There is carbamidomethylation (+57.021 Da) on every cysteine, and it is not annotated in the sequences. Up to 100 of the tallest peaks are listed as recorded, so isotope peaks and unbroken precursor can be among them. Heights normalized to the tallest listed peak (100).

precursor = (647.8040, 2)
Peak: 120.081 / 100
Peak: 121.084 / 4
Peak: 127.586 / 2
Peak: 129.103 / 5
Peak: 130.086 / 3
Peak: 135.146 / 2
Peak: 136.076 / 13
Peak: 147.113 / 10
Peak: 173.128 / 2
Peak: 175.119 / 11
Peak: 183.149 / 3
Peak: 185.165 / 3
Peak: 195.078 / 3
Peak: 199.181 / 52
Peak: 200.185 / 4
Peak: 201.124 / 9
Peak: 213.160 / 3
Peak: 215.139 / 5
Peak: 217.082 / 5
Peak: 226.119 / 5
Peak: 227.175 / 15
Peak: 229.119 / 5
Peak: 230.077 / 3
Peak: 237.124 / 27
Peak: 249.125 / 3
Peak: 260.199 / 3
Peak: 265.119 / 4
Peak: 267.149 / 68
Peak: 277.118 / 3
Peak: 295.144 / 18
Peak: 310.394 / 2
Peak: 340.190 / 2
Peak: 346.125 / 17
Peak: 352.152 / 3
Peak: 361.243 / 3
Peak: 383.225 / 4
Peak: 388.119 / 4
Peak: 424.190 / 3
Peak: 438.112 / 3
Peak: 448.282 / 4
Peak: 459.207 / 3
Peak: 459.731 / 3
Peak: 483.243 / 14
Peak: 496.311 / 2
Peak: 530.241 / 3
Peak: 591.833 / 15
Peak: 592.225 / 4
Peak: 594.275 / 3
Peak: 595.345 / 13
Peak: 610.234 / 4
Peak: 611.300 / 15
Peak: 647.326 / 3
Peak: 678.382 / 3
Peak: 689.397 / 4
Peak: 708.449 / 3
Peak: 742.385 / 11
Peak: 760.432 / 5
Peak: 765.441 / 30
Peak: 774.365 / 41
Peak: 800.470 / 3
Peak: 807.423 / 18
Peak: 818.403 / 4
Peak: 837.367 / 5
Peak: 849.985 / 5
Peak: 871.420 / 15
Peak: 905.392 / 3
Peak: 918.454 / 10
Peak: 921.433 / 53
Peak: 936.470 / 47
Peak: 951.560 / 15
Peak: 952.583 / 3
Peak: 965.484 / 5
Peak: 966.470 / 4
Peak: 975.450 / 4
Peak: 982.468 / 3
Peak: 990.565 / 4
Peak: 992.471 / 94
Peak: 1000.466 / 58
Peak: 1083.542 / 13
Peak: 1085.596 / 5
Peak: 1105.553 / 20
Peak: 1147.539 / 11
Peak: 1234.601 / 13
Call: FFEEM(+15.99)FSTIK
Match probability: 99%
PTMs: oxidation on M5; Elemental formula: C61H87N11O18S; Calculated monoisotopic mass: 1293.5951 Da; Mass error: -1.3 ppm; Bonds covered: 9 of 9; Protein match: DNA-directed RNA polymerase subunit (LOC113498815, A0A7E5W2L6); Location: 1317-1326; Measured neutral mass: 1293.593 Da
Explained peaks: 147.113 is y1 +K; 260.199 is y2 +I; 361.243 is y3 +T; 448.282 is y4 +S; 595.345 is y5 +F; 742.385 is y6 +M(+15.99); 871.420 is y7 +E; 1000.466 is y8 +E; 1147.539 is y9 +F; 295.144 is b2 +FF; 424.190 is b3 +E; 129.103 is y1-H2O; 130.086 is y1-NH3; 678.382 is y6-CH4SO; 807.423 is y7-CH4SO; 936.470 is y8-CH4SO; 982.468 is y8-H2O; 1083.542 is y9-CH4SO; 267.149 is a2; 120.081 is Imm-F; 121.084 is Imm-F isotope

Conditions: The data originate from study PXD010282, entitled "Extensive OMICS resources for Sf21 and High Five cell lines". Species listed for the study: Spodoptera frugiperda and Trichoplusia ni. Conditions of this sample: strain: High Five; material: cells; extract: tryptic peptides, high pH reversed-phase prefractionated; method: MaxQuant Andromeda peak list, HCD FTMS. The digest was prepared with trypsin. Processing: isotope clusters collapsed and converted to charge 1; other peaks left as measured.